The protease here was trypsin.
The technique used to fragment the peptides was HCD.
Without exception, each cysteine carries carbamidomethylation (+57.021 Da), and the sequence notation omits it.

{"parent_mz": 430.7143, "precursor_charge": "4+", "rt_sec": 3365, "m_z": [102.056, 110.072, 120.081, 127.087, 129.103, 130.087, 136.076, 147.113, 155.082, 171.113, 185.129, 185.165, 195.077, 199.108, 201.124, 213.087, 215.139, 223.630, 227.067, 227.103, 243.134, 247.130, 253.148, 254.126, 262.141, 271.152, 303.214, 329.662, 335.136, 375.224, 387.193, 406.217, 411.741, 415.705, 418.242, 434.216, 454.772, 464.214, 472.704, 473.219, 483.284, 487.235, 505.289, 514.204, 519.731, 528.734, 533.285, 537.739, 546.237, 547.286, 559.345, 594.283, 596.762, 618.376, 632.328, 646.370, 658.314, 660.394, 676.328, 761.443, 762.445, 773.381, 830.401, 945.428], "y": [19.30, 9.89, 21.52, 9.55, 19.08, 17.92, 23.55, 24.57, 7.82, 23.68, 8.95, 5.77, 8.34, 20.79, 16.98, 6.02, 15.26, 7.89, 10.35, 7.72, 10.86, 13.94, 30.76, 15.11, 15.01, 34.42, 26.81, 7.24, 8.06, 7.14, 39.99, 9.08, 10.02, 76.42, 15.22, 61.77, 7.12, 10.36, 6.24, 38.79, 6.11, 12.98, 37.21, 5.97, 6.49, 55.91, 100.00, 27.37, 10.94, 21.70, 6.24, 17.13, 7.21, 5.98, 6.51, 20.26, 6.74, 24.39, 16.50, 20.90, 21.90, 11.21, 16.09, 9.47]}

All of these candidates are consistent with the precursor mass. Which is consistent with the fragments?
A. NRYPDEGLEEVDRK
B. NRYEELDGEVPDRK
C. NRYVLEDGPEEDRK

NRYVLEDGPEEDRK, listed as C.

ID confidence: confident
Annotated peaks:
102.056  immonium E
127.087  GP-CO internal
129.103  y1-H2O
130.087  y1-NH3
136.076  immonium Y
147.113  y1
155.082  GP internal
199.108  PE-CO internal
215.139  LE-CO internal
227.103  PE internal
243.134  LE internal
254.126  b2-NH3
271.152  b2
303.214  y2
329.662  y5-H2O^2
387.193  y6^2
406.217  a3
415.705  y7^2
418.242  y3
434.216  b3
464.214  y8-H2O^2
473.219  y8^2
505.289  a4
528.734  y9-H2O^2
533.285  b4
537.739  y9^2
547.286  y4
594.283  y10^2
618.376  a5
646.370  b5
658.314  y5-H2O
676.328  y5
773.381  y6
830.401  y7
945.428  y8